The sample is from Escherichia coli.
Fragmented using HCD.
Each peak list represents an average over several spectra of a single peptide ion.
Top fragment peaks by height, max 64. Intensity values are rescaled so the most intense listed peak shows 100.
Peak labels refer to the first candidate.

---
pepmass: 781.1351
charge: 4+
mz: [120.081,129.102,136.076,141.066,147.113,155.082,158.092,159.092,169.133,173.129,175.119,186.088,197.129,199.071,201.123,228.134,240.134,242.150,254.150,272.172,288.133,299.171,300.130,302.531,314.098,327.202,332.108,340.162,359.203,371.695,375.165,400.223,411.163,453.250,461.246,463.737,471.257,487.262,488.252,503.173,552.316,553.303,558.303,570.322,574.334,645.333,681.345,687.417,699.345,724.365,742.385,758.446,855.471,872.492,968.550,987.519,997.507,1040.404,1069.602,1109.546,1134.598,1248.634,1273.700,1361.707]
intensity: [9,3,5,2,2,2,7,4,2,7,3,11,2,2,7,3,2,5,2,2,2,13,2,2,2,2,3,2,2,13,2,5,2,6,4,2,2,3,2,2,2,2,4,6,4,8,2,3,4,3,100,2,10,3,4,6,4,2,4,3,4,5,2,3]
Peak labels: 120.081 imm. F, 136.076 imm. Y, 158.092 a(2), 175.119 y(1), 186.088 b(2), 228.134 internal VQ, 272.172 y(2), 299.171 b(3), 300.130 internal NNA, 359.203 y(3), 371.695 y(7)++, 400.223 b(4), 453.250 b(5)-H2O, 471.257 b(5), 487.262 y(4), 552.316 b(6)-H2O, 553.303 b(6)-NH3, 558.303 y(5), 570.322 b(6), 645.333 y(6), 742.385 y(7), 855.471 y(8), 968.550 y(9), 997.507 b(10), 1069.602 y(10), 1273.700 y(12)
Best match: NALTAVQNNAVDSGQDYSGFTLIPSAQSPR, 0.99
Theoretical neutral mass: 3120.5112 Da | Share of listed intensity explained: 67% | Bonds covered: 17 of 29 | Residues whose order the peaks leave open: N1-A2, Q7-A10, V11-S18, G19-F20